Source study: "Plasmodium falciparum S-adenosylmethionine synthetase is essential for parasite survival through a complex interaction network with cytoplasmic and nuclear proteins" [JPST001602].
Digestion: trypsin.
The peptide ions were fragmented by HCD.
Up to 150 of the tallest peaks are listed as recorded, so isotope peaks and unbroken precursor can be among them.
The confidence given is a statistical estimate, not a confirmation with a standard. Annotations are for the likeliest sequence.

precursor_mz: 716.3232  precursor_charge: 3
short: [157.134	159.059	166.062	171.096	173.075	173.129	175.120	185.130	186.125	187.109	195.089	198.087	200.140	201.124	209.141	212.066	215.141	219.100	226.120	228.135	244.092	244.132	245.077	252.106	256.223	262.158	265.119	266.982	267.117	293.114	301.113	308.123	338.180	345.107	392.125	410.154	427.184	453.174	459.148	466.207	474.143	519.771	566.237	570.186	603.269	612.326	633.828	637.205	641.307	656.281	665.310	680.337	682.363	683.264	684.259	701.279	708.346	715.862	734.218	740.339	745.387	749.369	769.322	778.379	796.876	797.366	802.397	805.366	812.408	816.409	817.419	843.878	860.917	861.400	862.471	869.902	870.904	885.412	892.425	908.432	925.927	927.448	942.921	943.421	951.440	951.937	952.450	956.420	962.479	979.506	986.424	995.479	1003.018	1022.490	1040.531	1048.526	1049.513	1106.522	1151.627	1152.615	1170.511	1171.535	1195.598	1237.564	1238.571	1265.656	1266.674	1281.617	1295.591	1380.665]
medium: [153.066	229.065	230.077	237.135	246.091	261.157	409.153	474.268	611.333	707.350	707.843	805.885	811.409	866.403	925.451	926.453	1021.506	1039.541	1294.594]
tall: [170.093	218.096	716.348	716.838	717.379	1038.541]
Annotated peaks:
218.096 → a(2)
1038.541 → y(9)
925.451 → y(8)
246.091 → b(2)
261.157 → y(2)
1039.541 → y(9) M+1
926.453 → y(8) M+1
611.333 → y(5)
474.268 → y(4)
409.153 → b(3)
1021.506 → y(9)-NH3
811.409 → y(7)
229.065 → b(2)-NH3
682.363 → y(6)
1151.627 → y(10)
951.937 → y(16)²⁺ M+1
812.408 → y(7) M+1
943.421 → y(16)-NH3²⁺ M+1
908.432 → y(8)-NH3
1380.665 → y(12)
951.440 → y(16)²⁺
796.876 → y(14)-NH3²⁺
262.158 → y(2) M+1
942.921 → y(16)-NH3²⁺
861.400 → y(15)-NH3²⁺
860.917 → y(15)-H2O²⁺
392.125 → b(3)-NH3
1265.656 → y(11)
459.148 → int. DNDN
519.771 → y(9)²⁺
345.107 → int. DND
869.902 → y(15)²⁺
219.100 → a(2) M+1
244.132 → y(2)-NH3
410.154 → b(3) M+1
Hits: {"NMYEDNDNILNEAHNVNK": "99%"}
PTMs: none
Molecular formula: C88H135N27O34S
Monoisotopic mass: 2145.9385 Da
Backbone bonds with an ion: 12 of 17
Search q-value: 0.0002
Residues whose order the peaks leave open: N1-M2, E4-N6, N15-V16, N17-K18